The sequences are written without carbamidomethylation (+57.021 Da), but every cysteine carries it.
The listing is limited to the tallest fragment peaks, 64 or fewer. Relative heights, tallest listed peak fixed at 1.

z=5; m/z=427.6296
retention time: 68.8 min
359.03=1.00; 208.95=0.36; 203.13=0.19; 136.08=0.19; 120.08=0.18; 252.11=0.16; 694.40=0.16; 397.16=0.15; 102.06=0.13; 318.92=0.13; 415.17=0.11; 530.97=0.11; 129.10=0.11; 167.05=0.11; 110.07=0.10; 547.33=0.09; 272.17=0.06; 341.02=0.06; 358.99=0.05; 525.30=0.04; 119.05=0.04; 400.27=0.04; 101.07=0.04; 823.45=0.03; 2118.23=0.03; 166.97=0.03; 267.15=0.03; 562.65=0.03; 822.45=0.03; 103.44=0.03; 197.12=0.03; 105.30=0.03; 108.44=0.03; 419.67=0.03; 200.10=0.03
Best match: HNYEGTLRDLLQFFKPR, 99%
Modified residues: none; Molecular formula: C98H148N28O26; Monoisotopic mass: 2133.1120 Da; Share of listed intensity explained: 39%; Bonds covered: 8 of 16; Source protein: Ubiquitin carboxyl-terminal hydrolase 7 (USP7, Q93009); Protein's organism: Homo sapiens; Precursor neutral mass: 2133.112 Da
Peak labels:
ion	m/z
immonium Q	101.07
immonium E	102.06
immonium H	110.07
immonium F	120.08
immonium Y	136.08
b2	252.11
y2	272.17
b3-H2O	397.16
y3	400.27
b3	415.17
y13+++	530.97
y4	547.33
y5	694.40
y6	822.45

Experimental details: In terms of species, the sample is from Homo sapiens. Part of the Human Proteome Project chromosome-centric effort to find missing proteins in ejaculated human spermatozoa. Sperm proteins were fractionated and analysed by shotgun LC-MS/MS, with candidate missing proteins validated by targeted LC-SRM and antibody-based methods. The sample: material: ejaculated spermatozoa. For digestion, trypsin was used. Acquired with HCD fragmentation.